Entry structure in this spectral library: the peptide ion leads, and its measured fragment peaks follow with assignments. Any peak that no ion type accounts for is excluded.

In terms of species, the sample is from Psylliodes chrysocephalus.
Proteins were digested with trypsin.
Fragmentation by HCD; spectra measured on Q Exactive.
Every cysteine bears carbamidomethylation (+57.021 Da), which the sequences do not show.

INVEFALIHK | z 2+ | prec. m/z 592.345
84.045 (36) Imm-E-18
84.081 (44) Imm-K-17
86.097 (886) Imm-L/I
102.055 (35) Imm-E
110.072 (92) Imm-H
120.081 (136) Imm-F
129.102 (127) y1-18
130.086 (55) y1-17
147.113 (133) y1
186.124 (155) internal NV-28
199.180 (92) internal LI-28
200.139 (120) a2
211.108 (166) b2-17
214.118 (96) internal NV
227.175 (40) internal LI
228.134 (999) b2
251.149 (51) internal IH
266.161 (161) y2-18
284.171 (418) y2
310.176 (48) b3-17
327.202 (142) b3
343.161 (59) internal NVE
397.255 (123) y3
439.218 (31) b4-17
461.239 (46) internal EFAL
478.781 (51) y8^2+
510.339 (80) y4
535.803 (60) y9^2+
581.377 (136) y5
674.355 (34) b6
728.445 (290) y6
839.476 (68) y7-18
857.487 (321) y7
956.555 (297) y8
1070.600 (107) y9
P(correct): 0.90
Competing matches: LNVEFALIHK, probability 0.10